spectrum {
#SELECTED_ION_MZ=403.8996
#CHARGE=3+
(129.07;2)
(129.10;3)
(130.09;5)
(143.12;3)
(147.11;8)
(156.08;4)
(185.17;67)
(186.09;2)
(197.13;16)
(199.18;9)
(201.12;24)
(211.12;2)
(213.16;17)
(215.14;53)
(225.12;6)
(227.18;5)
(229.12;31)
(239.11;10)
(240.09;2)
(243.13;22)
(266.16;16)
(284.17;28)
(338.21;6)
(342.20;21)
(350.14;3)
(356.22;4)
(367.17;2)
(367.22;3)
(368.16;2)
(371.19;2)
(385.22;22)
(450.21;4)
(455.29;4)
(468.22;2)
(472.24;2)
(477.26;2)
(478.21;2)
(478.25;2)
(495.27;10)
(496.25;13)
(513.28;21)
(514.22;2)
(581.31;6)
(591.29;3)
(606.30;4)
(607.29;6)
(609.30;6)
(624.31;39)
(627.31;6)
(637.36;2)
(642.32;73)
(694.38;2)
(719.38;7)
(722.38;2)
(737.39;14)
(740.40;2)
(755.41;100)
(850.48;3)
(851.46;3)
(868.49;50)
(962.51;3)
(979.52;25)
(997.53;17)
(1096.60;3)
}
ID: LVELLEQTHK
Confidence: confident, 99%
Modifications: none; Calculated mass: 1208.6765 Da; Error: +0.4 ppm; Explained intensity: 88%; Backbone bonds with an ion: 9 of 9; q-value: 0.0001; Protein: Bifunctional glutamate/proline--tRNA ligase (LOC113498448, A0A7E5W0U1); Position in protein: 1591-1600; Taxon: Trichoplusia ni; Observed mass: 1208.677 Da; Order not shown by the fragments: none
Fragment assignments: y1 = 147.11, y2 = 284.17, y3 = 385.22, y4 = 513.28, y5 = 642.32, y6 = 755.41, y7 = 868.49, y8 = 997.53, y9 = 1096.60, b2 = 213.16, b3 = 342.20, b4 = 455.29, y1-H2O = 129.10, y1-NH3 = 130.09, y2-H2O = 266.16, y4-H2O = 495.27, y4-NH3 = 496.25, y5-H2O = 624.31, y6-H2O = 737.39, y7-H2O = 850.48, y7-NH3 = 851.46, y8-H2O = 979.52, a2 = 185.17, internal-LL-CO = 199.18, internal-VE-CO = 201.12, internal-TH-CO = 211.12, internal-EL-CO = 215.14, internal-EL-H2O = 225.12, internal-LL = 227.18, internal-VE = 229.12, internal-TH = 239.11, internal-EL = 243.13, internal-ELL-H2O = 338.21, internal-ELL = 356.22, internal-QTH = 367.17, internal-LEQ = 371.19, internal-LEQT = 472.24

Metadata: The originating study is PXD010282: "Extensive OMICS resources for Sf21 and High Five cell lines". Species listed for the study: Spodoptera frugiperda and Trichoplusia ni. Sample conditions: strain: High Five; material: cells; extract: tryptic peptides, high pH reversed-phase prefractionated; method: MaxQuant Andromeda peak list, HCD FTMS. The sample was digested using trypsin. Note that fragments of known charge are reported as if singly charged.